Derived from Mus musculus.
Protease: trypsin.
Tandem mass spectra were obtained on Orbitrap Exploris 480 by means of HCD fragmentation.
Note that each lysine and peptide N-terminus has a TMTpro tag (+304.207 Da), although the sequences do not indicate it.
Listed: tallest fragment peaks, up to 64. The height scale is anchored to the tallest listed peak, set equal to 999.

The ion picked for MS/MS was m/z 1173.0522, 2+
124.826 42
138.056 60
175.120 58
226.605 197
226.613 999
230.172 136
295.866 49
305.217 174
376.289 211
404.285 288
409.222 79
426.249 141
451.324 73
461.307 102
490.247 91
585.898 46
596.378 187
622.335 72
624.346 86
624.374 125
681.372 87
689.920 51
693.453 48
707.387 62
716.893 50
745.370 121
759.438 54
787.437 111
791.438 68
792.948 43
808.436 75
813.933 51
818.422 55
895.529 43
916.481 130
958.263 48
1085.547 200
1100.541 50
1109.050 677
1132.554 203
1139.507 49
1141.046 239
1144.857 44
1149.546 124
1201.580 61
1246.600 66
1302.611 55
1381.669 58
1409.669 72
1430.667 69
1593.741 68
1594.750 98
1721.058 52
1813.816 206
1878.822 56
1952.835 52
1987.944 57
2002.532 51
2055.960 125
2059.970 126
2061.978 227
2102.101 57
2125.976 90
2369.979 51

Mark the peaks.
175.120	y1 +R
490.247	y4 +PAM[+15.9949]
404.285	b1 +V
461.307	b2 +G
624.374	b3 +Y
787.437	b4 +Y
916.481	b5 +E
1132.554	b7 +TD
1246.600	b8 +N
1409.669	b9 +Y
426.249	y4-CH4SO
624.346	y6-CH4SO
1149.546	y10-CH4SO
1593.741	b11-CH4SO
376.289	a1
596.378	a3
759.438	a4
1381.669	a9
1141.046	precursor-CH4SO²⁺
305.217	intact tag
1594.750	b11-CH4SO iso1

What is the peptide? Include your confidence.
VGYYETDNYTM[+15.9949]PTPAM[+15.9949]R [high]

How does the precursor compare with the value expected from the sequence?
Theoretical m/z 1173.0411; mass error +9.5 ppm.

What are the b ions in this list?
b1, b2, b3, b4, b5, b7, b8 and b9.

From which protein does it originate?
Fatty-acid amide hydrolase 1 (Faah, O08914), residues 327 to 343.

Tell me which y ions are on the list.
y1 and y4.